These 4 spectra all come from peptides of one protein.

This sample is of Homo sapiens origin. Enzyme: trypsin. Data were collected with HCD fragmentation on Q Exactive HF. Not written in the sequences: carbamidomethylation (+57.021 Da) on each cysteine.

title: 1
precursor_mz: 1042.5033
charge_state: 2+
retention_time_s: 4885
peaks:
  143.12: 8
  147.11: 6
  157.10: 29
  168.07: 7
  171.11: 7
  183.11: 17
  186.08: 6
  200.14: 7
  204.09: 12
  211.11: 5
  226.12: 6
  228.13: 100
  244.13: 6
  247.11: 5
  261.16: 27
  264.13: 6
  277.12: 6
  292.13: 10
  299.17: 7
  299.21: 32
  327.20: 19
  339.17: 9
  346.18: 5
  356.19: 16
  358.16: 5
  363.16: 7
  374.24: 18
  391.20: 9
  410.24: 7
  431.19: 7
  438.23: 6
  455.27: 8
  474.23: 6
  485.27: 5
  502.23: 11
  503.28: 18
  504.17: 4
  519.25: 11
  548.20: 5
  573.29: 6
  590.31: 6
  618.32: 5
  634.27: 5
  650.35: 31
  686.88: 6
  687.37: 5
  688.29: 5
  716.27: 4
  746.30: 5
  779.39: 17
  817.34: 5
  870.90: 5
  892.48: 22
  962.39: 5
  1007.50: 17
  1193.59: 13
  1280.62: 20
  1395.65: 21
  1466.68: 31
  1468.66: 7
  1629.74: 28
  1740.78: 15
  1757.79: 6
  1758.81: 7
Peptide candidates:
#1 VGAVQYADSWDLEFEINK, probability 99%
Ions assigned:
143.12: int. AV-CO
147.11: y1
157.10: b2
171.11: int. AV
200.14: a3
228.13: b3
244.13: y2-NH3
261.16: y2
264.13: int. QY-CO
277.12: int. EF
292.13: int. QY
299.17: int. AVQ
299.21: a4
327.20: b4
356.19: int. GAVQ
358.16: int. DLE
374.24: y3
438.23: b5-NH3
455.27: b5
485.27: y4-H2O
502.23: int. SWDL
503.28: y4
504.17: int. DSWD
618.32: b6
650.35: y5
779.39: y6
892.48: y7
1007.50: y8
1193.59: y9
1280.62: y10
1395.65: y11
1466.68: y12
1629.74: y13
1740.78: y14-NH3
1757.79: y14
1758.81: y14 isotope

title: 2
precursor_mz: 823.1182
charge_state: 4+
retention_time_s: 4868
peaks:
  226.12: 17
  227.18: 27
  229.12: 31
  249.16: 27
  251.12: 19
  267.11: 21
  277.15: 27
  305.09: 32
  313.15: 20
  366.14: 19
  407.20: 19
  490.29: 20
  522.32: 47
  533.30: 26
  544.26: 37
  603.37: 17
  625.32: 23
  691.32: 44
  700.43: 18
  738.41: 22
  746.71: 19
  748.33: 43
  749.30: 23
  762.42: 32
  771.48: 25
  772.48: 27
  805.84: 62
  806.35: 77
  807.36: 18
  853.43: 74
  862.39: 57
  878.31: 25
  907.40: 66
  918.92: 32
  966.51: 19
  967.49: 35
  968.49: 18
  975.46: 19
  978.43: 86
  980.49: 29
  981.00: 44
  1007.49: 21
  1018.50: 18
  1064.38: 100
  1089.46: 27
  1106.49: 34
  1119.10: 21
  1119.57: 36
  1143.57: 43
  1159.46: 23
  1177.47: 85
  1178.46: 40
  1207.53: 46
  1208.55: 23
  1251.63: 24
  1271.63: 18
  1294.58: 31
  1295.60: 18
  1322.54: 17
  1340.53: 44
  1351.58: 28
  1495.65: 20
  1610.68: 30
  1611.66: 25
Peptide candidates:
#1 SGCVDTEEADIYLLIDGSGSTQATDFHEMK, probability 99%
Ions assigned:
227.18: int. LL
229.12: int. DI
249.16: int. IY-CO
277.15: int. IY
305.09: b3
407.20: y3
544.26: y4
691.32: y5
748.33: y14++
805.84: y15++
806.35: y6
862.39: y16++
878.31: b8
907.40: y7
918.92: y17++
975.46: y18++
978.43: y8
1064.38: b10
1089.46: y9-NH3
1106.49: y9
1159.46: b11-H2O
1177.47: b11
1207.53: y10
1294.58: y11
1322.54: b12-H2O
1340.53: b12
1351.58: y12
1495.65: y14
1610.68: y15

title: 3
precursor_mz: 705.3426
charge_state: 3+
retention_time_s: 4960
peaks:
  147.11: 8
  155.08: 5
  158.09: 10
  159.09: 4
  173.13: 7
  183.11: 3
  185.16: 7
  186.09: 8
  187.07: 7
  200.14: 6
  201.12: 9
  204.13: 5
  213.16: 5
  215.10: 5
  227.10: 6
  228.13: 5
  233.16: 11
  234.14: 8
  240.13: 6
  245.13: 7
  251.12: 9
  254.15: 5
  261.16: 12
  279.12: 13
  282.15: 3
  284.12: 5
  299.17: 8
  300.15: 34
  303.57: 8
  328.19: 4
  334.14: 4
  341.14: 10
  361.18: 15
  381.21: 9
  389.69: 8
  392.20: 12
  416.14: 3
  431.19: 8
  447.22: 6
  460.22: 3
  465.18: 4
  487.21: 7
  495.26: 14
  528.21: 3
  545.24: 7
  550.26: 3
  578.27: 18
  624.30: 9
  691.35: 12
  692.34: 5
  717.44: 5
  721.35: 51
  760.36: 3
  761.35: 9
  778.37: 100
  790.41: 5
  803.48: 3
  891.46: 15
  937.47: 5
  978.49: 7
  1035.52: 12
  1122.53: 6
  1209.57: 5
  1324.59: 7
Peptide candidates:
#1 ADIMFLVDSSGSIGPENFSK, probability 99%
Ions assigned:
147.11: y1
155.08: int. GP
173.13: int. SI-CO
183.11: int. SI-H2O
185.16: int. LV-CO
187.07: b2
201.12: int. SI
213.16: int. LV
215.10: int. VD
227.10: int. PE
233.16: int. FL-CO
234.14: y2
245.13: int. IM
251.12: int. MF-CO
261.16: int. FL
279.12: int. MF
282.15: b3-H2O
284.12: int. GPE
300.15: b3
341.14: int. PEN
361.18: y6++
381.21: y3
389.69: y7++
392.20: int. IMF
431.19: b4
495.26: y4
578.27: b5
624.30: y5
691.35: b6
721.35: y6
760.36: y7-H2O
761.35: y7-NH3
778.37: y7
790.41: b7
891.46: y8
978.49: y9
1035.52: y10
1122.53: y11
1209.57: y12
1324.59: y13

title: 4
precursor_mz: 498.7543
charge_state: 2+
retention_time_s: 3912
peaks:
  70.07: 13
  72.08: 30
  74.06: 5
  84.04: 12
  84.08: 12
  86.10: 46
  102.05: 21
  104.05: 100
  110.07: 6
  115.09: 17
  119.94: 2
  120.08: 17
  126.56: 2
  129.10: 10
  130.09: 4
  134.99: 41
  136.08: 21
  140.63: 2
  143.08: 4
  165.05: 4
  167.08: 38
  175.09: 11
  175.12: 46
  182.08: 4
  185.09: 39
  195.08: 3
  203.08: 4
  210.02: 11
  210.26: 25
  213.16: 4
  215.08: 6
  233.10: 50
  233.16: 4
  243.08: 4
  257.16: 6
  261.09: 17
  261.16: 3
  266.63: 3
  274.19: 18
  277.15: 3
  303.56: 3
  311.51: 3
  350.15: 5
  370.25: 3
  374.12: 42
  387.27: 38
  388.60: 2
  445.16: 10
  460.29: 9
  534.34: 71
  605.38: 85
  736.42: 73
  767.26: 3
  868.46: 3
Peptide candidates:
#1 EMMAFLVR, probability 99%
Ions assigned:
72.08: V immonium
84.04: E-H2O immonium
86.10: L/I immonium
102.05: a1
104.05: M immonium
120.08: F immonium
175.09: int. MA-CO
175.12: y1
203.08: int. MA
213.16: int. LV
233.10: a2
233.16: int. FL-CO
243.08: b2-H2O
257.16: y2-NH3
261.09: b2
261.16: int. FL
274.19: y2
350.15: int. MAF
370.25: y3-NH3
374.12: b3-H2O
387.27: y3
445.16: b4-H2O
534.34: y4
605.38: y5
736.42: y6

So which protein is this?
Collagen alpha-6(VI) chain (COL6A6, A6NMZ7).